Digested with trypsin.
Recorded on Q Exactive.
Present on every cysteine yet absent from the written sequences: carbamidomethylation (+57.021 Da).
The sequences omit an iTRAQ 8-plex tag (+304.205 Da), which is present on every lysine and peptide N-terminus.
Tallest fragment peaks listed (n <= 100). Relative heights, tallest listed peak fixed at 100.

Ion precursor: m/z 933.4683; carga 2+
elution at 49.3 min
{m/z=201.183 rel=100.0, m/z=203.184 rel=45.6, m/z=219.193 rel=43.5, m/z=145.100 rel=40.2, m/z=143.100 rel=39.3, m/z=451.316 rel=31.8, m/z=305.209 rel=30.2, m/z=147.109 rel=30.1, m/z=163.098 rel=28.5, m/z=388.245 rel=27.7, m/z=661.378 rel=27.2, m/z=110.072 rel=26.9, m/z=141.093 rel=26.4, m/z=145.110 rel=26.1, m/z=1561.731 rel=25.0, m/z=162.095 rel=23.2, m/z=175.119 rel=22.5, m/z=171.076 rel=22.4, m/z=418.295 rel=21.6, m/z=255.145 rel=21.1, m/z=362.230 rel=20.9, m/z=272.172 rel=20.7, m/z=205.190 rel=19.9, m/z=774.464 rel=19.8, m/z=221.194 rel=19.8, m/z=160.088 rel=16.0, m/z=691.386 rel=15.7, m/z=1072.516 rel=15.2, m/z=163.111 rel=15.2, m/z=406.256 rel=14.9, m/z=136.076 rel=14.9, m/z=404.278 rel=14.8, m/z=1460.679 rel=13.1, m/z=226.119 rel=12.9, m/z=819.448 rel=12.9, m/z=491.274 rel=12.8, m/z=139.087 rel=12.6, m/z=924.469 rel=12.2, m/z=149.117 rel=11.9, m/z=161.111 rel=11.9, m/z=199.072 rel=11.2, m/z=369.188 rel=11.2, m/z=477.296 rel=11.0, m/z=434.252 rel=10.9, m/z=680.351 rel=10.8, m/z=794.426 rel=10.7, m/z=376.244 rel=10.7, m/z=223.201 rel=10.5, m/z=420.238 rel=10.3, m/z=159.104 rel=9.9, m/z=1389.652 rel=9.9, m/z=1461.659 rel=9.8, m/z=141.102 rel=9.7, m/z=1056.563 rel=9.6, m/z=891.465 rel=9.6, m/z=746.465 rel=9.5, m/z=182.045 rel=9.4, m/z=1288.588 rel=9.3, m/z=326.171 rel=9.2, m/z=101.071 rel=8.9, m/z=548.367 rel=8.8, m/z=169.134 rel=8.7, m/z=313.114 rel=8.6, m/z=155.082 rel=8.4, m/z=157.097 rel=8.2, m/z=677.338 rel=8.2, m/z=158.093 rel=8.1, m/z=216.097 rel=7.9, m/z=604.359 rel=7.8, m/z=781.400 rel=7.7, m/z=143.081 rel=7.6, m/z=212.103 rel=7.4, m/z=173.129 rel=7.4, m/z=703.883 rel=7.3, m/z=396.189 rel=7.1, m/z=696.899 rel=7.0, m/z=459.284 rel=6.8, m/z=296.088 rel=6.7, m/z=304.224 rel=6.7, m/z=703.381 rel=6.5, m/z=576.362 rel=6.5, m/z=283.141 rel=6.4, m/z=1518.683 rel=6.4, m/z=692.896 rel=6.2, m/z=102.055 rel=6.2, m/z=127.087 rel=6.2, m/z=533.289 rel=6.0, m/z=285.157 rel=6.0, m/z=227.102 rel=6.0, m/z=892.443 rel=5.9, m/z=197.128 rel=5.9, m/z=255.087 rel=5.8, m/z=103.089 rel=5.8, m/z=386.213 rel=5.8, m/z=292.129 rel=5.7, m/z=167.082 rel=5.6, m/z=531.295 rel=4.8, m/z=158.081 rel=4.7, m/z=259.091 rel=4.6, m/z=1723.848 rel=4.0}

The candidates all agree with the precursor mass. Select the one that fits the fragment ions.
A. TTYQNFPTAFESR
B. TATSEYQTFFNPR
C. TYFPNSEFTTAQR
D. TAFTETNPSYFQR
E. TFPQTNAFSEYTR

Answer: B, TATSEYQTFFNPR. How many b and y ions match? 3 for A, 13 for B, 3 for C, 5 for D and 3 for E.

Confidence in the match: confident
Fragment ions:
101.071	Imm-Q
102.055	Imm-E
136.076	Imm-Y
158.093	y1-NH3
175.119	y1
255.145	y2-NH3
272.172	y2
369.188	y3-NH3
386.213	y3
406.256	b1
459.284	b2-H2O
477.296	b2
533.289	y4
680.351	y5
781.400	y6
794.426	b5
892.443	y7-NH3
924.469	parent-H2O^2
1072.516	y8
1288.588	y10
1389.652	y11
1460.679	y12